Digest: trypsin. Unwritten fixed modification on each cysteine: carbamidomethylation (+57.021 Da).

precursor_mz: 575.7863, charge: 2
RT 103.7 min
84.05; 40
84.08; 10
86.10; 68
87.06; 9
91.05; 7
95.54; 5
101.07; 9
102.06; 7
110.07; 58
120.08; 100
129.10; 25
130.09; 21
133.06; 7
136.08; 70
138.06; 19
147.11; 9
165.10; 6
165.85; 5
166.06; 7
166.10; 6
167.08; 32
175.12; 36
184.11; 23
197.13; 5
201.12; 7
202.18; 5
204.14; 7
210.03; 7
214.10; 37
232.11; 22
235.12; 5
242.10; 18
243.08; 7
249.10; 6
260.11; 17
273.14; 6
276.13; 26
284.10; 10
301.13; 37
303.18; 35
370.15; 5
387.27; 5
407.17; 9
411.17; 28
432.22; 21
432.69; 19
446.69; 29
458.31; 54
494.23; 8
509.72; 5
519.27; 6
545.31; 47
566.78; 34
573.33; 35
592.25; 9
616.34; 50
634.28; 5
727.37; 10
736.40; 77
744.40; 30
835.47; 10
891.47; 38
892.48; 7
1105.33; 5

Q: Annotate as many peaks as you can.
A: {"y1 +R": 175.12, "y2 +Q": 303.18, "y3 +E": 432.22, "y4 +L": 545.31, "y5 +A": 616.34, "y6 +Q": 744.40, "y7 +F": 891.47, "b2 +QM": 260.11, "b3 +F": 407.17, "y6-NH3": 727.37, "b2-H2O": 242.10, "b2-NH3": 243.08, "a1": 101.07, "a2": 232.11, "p-H2O++": 566.78, "immonium E-H2O": 84.05, "immonium L/I": 86.10, "immonium E": 102.06, "immonium F": 120.08}

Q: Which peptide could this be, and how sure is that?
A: QMFQALEQR [near certain]

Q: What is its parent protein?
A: Large ribosomal subunit protein uL4 (rplD, P56032, Helicobacter pylori), residues 148 to 156.

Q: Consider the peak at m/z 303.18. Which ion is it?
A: The peak at m/z 303.18 is assigned to y2, which represents the last 2 residues (QR), charge 1+.

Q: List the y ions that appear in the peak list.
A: y1, y2, y3, y4, y5, y6 and y7.